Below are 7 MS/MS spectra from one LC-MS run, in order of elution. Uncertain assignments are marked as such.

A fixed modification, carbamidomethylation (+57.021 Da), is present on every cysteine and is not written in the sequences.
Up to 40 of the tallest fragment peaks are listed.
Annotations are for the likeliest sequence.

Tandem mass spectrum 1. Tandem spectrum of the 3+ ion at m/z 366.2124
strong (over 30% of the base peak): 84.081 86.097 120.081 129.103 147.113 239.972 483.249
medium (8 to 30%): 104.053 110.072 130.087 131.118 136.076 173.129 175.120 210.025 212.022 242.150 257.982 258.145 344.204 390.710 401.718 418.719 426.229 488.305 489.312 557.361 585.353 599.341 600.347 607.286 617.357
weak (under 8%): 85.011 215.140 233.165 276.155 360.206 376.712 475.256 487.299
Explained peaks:
147.113 → y1
390.710 → b7(2+)
426.229 → b8(2+)
129.103 → y1-H2O
130.087 → y1-NH3
173.129 → a2
360.206 → precursor-H2O(3+)
84.081 → immonium K-NH3
86.097 → immonium L/I
110.072 → immonium H
Sequence: SLRQGTHAVK
Confidence in the match: 70%
Neutral mass: 1095.615 Da

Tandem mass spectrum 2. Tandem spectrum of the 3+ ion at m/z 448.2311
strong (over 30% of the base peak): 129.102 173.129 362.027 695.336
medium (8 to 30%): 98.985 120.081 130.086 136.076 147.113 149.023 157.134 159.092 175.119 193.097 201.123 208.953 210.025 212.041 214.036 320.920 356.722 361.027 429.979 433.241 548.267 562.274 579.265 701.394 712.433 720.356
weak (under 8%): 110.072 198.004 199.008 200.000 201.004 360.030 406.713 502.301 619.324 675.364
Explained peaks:
147.113 → y1
701.394 → y6
129.102 → y1-H2O
130.086 → y1-NH3
201.123 → y2-NH3
406.713 → y7-H2O(2+)
193.097 → a2
136.076 → immonium Y
Sequence: GYYKEPERTAK at M+1
Confidence in the match: 60%
Neutral mass: 1341.671 Da (M+1 peak)

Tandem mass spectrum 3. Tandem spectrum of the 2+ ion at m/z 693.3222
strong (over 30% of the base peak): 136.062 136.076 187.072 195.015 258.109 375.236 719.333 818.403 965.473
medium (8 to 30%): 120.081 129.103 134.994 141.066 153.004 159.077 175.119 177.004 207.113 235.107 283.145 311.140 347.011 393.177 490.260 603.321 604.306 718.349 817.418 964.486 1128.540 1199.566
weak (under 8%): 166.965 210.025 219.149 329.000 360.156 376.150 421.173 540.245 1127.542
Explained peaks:
175.119 → y1
375.236 → y3
490.260 → y4
604.306 → y5
719.333 → y6
818.403 → y7
965.473 → y8
1128.540 → y9
1199.566 → y10
187.072 → b2
258.109 → b3
421.173 → b4
159.077 → a2
393.177 → a4
207.113 → internal AY-CO
235.107 → internal AY
283.145 → internal YF-CO
311.140 → internal YF
120.081 → immonium F
136.076 → immonium Y
Sequence: GEAYFVDNN(+0.98)SLR
Confidence in the match: 95%
Modifications: deamidation on N9
Chemical formula: C60H88N16O22
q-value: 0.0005
Neutral mass: 1384.630 Da

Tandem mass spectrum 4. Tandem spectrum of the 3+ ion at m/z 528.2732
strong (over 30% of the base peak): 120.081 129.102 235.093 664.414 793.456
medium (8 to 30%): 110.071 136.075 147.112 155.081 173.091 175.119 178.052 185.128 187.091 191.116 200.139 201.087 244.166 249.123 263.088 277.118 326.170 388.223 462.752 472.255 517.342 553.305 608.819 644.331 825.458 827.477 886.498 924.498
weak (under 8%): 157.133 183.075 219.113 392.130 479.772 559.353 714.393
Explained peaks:
147.112 → y1
244.166 → y2
886.498 → y8
201.087 → b2
129.102 → y1-H2O
608.819 → y11-NH3(2+)
183.075 → b2-H2O
173.091 → a2
120.081 → immonium F
Sequence: EAFEFAAENKVTPK at M+2
Confidence in the match: 70%
Neutral mass: 1581.798 Da (M+2 peak)

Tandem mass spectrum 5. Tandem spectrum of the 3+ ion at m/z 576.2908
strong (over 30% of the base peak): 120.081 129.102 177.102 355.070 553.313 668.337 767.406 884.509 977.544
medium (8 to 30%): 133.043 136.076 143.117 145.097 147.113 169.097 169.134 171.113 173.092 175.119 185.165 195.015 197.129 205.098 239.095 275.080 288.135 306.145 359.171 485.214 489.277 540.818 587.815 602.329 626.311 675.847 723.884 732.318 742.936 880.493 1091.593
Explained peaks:
175.119 → y1
553.313 → y4
668.337 → y5
767.406 → y6
880.493 → y7
977.544 → y8
489.277 → y8(2+)
1091.593 → y9
626.311 → y10(2+)
675.847 → y11(2+)
205.098 → b2
306.145 → b3
288.135 → b3-H2O
359.171 → b4-H2O
732.318 → b7-H2O
177.102 → a2
143.117 → internal AV-CO
145.097 → internal TA-CO
171.113 → internal AV
173.092 → internal TA
275.080 → internal CN
120.081 → immonium F
133.043 → immonium C(cam)
136.076 → immonium Y
Sequence: GFTAVCNPLVN(+0.98)SYKR
Confidence in the match: 99%
Modifications: deamidation on N11
Chemical formula: C76H119N21O23S
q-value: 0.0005
Neutral mass: 1725.851 Da

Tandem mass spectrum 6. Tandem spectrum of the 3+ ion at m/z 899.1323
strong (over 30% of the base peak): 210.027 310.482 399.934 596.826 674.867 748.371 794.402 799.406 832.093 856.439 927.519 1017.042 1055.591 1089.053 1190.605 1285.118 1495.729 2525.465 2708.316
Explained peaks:
927.519 → y8
1055.591 → y10
596.826 → y11(2+)
674.867 → y13(2+)
1190.605 → y24(2+)
Sequence: TTIGFGSPNKAGTN(+0.98)GVHGAPLGEVERK
Confidence in the match: 55%
Neutral mass: 2694.375 Da

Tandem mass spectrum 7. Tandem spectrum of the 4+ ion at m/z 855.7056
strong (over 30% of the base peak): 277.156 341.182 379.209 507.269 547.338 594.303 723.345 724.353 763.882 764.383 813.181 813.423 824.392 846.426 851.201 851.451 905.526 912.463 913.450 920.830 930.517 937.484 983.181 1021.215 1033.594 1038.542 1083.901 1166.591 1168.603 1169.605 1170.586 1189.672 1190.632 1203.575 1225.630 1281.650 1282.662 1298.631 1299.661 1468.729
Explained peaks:
547.338 → y4
905.526 → y7
1033.594 → y8
1189.672 → y10
930.517 → y16(2+)
983.181 → y26(3+)
912.463 → b9
1203.575 → b12
341.182 → b4-H2O
1298.631 → b13-H2O
1299.661 → b25-NH3(2+)
851.201 → precursor-NH3(4+)
851.451 → precursor-NH3(4+) M+1
Sequence: VASTITSHDAGYLDKDLETIVGVQTEKPFKR at M+1
Confidence in the match: 60%
Neutral mass: 3418.793 Da (M+1 peak)

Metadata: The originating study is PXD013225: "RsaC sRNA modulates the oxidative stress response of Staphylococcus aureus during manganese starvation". The analysed material came from Staphylococcus aureus. The sample: material: cytoplasmic proteins; method: label-free nanoLC-MS/MS. The digest was prepared with trypsin.